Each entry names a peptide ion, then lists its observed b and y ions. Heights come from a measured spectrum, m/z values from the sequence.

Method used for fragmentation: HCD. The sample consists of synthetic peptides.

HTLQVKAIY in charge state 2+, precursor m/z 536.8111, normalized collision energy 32
(182.081; 30) "y1"
(239.114; 60) "b2"
(290.166; 8) "b5²⁺"
(295.165; 27) "y2"
(352.198; 9) "b3"
(354.214; 7) "b6²⁺"
(389.732; 100) "b7²⁺"
(446.274; 29) "b8²⁺"
(480.257; 43) "b4"
(494.297; 18) "y4"
(579.325; 83) "b5"
(593.366; 5) "y5"
(707.420; 24) "b6"
(721.424; 3) "y6"
(778.457; 24) "b7"
(834.508; 11) "y7"
(891.541; 5) "b8"
(935.556; 8) "y8"

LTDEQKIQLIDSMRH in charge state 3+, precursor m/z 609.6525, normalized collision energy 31
(156.077; 43) "y1"
(215.139; 41) "b2"
(265.629; 7) "y4²⁺"
(312.178; 2) "y2"
(323.142; 3) "y5²⁺"
(330.166; 9) "b3"
(379.684; 12) "y6²⁺"
(414.727; 2) "b7²⁺"
(436.226; 3) "y7²⁺"
(443.218; 6) "y3"
(459.209; 4) "b4"
(478.756; 16) "b8²⁺"
(500.256; 3) "y8²⁺"
(530.250; 40) "y4"
(535.298; 6) "b9²⁺"
(556.798; 3) "y9²⁺"
(587.267; 8) "b5"
(620.845; 17) "y10²⁺"
(645.277; 100) "y5"
(684.874; 14) "y11²⁺"
(715.362; 13) "b6"
(749.396; 25) "y12²⁺"
(758.361; 54) "y6"
(806.909; 98) "y13²⁺"
(828.446; 12) "b7"
(836.440; 5) "b14²⁺"
(857.433; 74) "y14²⁺"
(871.445; 33) "y7"
(956.505; 16) "b8"
(999.504; 30) "y8"
(1069.589; 14) "b9"
(1112.588; 17) "y9"
(1240.683; 6) "y10"

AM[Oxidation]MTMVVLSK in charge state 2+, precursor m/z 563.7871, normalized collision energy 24
(147.113; 3) "y1"
(219.080; 47) "b2"
(234.145; 11) "y2"
(347.229; 10) "y3"
(350.120; 8) "b3"
(446.297; 9) "y4"
(451.168; 5) "b4"
(454.751; 2) "y8²⁺"
(528.269; 18) "y9²⁺"
(545.366; 7) "y5"
(582.208; 2) "b5"
(676.406; 14) "y6"
(681.277; 3) "b6"
(777.454; 34) "y7"
(780.345; 3) "b7"
(893.429; 2) "b8"
(908.494; 100) "y8"